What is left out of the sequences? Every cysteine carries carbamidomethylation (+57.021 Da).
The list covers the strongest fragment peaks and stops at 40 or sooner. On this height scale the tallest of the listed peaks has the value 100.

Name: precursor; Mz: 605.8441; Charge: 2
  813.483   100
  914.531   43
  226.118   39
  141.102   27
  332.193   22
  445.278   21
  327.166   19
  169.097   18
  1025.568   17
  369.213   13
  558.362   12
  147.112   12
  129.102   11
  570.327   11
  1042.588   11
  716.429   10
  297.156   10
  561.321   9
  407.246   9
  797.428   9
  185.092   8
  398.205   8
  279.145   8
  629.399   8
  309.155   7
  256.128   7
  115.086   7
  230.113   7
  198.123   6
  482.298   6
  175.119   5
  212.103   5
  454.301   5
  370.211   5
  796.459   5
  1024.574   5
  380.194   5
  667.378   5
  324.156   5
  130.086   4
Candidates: {"APQTPSALLGQK": "99%"}
Theoretical neutral mass: 1209.6717 Da
Share of listed intensity explained: 93%
Backbone bonds with an ion: 10 of 11
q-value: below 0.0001
Source protein: DNA-binding protein RFX7 (RFX7, Q2KHR2)
Position in protein: 561-572
Organism: Homo sapiens
Observed mass: 1209.674 Da
Residues whose order the peaks leave open: G10-Q11
Fragment annotation: 813.483: y8; 914.531: y9; 226.118: int. PQ; 141.102: a2; 332.193: y3; 445.278: y4; 327.166: int. PQT; 169.097: b2; 1025.568: y10-NH3; 369.213: int. PSAL; 558.362: y5; 147.112: y1; 129.102: y1-H2O; 570.327: y11++; 1042.588: y10; 716.429: y7; 297.156: b3; 561.321: y11-H2O++; 407.246: y8++; 185.092: int. PS; 398.205: b4; 279.145: b3-H2O; 629.399: y6; 309.155: int. PQT-H2O; 256.128: int. PSA; 230.113: int. QT; 198.123: int. PQ-CO; 482.298: int. PSALL; 212.103: int. QT-H2O; 370.211: a4; 796.459: y8-NH3; 1024.574: y10-H2O; 380.194: b4-H2O; 130.086: y1-NH3

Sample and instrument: Species of origin: Homo sapiens. Conditions of this sample: strain: OSU-CLL; material: cells; treatment: alkyne-tagged analog 19; time: 2 h; extract: click-chemistry biotin azide streptavidin pull-down, tryptic digest. The protease here was trypsin. The mass spectrometer used was Orbitrap Fusion Lumos, with HCD as the fragmentation method.